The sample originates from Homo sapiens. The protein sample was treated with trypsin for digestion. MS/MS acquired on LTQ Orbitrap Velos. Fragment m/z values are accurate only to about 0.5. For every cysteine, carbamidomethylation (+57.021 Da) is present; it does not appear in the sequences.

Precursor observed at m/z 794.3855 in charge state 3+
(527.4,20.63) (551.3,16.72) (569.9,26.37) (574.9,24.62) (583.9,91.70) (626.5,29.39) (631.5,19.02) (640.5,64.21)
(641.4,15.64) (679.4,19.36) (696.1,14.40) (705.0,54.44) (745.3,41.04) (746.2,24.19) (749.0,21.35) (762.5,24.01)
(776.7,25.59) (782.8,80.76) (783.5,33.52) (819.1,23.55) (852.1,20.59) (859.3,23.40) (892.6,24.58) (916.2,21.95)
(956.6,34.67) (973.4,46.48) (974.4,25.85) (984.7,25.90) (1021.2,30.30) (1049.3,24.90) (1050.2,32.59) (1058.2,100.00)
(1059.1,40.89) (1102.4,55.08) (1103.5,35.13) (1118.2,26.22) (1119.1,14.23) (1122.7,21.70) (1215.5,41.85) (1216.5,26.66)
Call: HEFHKWSTIIENNFQEGHK 0.99
PTMs: none; Elemental formula: C108H153N31O31; Precursor mass error: -0.1 ppm; Share of listed intensity explained: 73%; Cleavages seen: 15 of 18; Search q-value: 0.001; From protein: Interferon-induced GTP-binding protein Mx1 (MX1, P20591); Residues: 409-427; Measured neutral mass: 2380.135 Da
Labelled peaks:
b8++ 527.4
b4 551.3
b9-H2O++ 574.9
b9++ 583.9
b10-H2O++ 631.5
b10++ 640.5
b5 679.4
b11++ 705.0
y6 745.3
y6 13C 746.2
y18+++ 749.0
b13++ 819.1
y14++ 852.1
y7 859.3
b14++ 892.6
y15++ 916.2
b15++ 956.6
y8 973.4
y8 13C 974.4
y16++ 984.7
b16++ 1021.2
y17++ 1058.2
y9 1102.4
y9 13C 1103.5
b18++ 1118.2
y18++ 1122.7
y10 1215.5
y10 13C 1216.5